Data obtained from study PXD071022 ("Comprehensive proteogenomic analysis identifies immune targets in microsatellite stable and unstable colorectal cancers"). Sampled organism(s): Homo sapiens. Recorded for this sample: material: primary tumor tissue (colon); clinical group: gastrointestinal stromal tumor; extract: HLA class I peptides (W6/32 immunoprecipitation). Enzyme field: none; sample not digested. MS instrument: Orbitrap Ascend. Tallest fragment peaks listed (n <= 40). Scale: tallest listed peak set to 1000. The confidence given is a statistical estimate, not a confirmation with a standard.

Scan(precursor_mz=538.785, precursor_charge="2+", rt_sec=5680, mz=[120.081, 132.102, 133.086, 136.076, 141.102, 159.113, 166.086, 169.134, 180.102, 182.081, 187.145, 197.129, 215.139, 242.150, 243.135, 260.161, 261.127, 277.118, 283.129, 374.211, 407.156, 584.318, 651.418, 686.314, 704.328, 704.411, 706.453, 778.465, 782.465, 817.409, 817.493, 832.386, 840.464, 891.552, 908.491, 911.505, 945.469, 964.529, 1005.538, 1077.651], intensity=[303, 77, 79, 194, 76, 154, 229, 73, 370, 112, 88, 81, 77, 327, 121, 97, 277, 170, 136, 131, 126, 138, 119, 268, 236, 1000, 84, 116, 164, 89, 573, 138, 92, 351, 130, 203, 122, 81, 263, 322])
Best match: YQDPVTLQL
How sure: high
Other candidates: n/a
Modified residues: none
Formula: C49H77N11O16
Theoretical neutral mass: 1075.5550 Da
Share of listed intensity explained: 21%
Backbone bonds with an ion: 4 of 8
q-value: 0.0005
Taxon: Homo sapiens
Precursor neutral mass: 1075.555 Da
Order taken from the database: Y1-D3, P4-T6
Peaks accounted for: 132.10 y1, 136.08 immonium Y, 242.15 y2-H2O, 243.14 y2-NH3, 260.16 y2, 407.16 b3, 686.31 b6-H2O, 704.33 b6, 817.41 b7, 945.47 b8
Another precursor seems to contribute: APLKLQMEF (2+, m/z 538.79): 166.09 y1, 651.42 b6, 782.47 b7, 908.49 y7, 911.51 b8, 1005.54 y8